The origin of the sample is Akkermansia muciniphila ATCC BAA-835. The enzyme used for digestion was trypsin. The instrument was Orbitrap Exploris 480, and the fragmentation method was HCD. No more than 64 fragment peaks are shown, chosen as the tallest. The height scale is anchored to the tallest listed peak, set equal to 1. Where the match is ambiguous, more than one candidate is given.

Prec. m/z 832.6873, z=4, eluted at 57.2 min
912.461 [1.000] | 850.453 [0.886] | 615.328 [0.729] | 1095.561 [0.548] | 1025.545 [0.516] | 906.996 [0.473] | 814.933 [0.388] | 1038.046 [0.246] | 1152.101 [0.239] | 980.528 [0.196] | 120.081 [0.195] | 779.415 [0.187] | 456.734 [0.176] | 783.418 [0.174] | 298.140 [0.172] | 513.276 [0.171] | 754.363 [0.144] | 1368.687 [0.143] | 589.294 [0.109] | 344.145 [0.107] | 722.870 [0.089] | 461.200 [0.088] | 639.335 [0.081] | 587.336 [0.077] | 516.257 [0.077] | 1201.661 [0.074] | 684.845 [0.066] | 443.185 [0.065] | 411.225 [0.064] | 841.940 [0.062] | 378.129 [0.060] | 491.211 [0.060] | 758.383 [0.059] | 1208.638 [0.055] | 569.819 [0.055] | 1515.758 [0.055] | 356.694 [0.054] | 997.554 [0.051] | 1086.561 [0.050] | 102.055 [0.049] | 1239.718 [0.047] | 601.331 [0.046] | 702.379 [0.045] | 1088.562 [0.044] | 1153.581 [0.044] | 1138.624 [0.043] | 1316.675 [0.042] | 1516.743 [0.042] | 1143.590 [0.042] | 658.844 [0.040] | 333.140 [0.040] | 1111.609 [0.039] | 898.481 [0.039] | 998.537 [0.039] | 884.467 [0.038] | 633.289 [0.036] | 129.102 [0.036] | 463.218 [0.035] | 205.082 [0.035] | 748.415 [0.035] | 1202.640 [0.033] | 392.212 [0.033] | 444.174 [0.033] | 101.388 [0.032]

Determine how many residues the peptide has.
Number of residues: 29.

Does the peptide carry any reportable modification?
No reportable modification.

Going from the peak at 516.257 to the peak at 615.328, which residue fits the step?
Gap of 99.071 observed, consistent with residue mass 99.068 for valine (V).

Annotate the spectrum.
mz,ion
205.08,y2+ +GE
333.14,y3+ +Q
461.20,y4+ +Q
589.29,y5+ +K
702.38,y6+ +L
1088.56,y9+ +RET
1201.66,y10+ +I
601.33,y10++
1316.68,y11+ +D
658.84,y11++
722.87,y12++ +Q
779.42,y13++ +L
907.00,y16++ +IAA
980.53,y17++ +F
1038.05,y18++ +D
1095.56,y19++ +D
1152.10,y20++ +L
1208.64,y21++ +I
516.26,b4+
615.33,b5+ +V
356.69,b6++ +P
783.42,b7+ +A
392.21,b7++
912.46,b8+ +E
456.73,b8++
1025.55,b9+ +I
513.28,b9++
1138.62,b10+ +L
569.82,b10++
1368.69,b12+ +DD
684.85,b12++
1515.76,b13+ +F
758.38,b13++
443.19,y4-H2O+
444.17,y4-NH3+
898.48,y16-NH3++
1086.56,y19-H2O++
1143.59,y20-NH3++
587.34,a5+
884.47,a8+
997.55,a9+
298.14,internal PAE
344.15,internal LDD
378.13,internal DDF
411.23,internal PAEI
491.21,internal LDDF
639.34,internal PAEILD
102.06,immonium E
120.08,immonium F

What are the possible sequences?
DRIMVPAEILDDFIAALQDIRETLKQQGE (near certain)

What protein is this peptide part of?
PUR-alpha/beta/gamma DNA/RNA-binding (Amuc_2038, B2UP77), residues 42 to 70.

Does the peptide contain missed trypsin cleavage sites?
3 altogether: after R2, R21 and K25.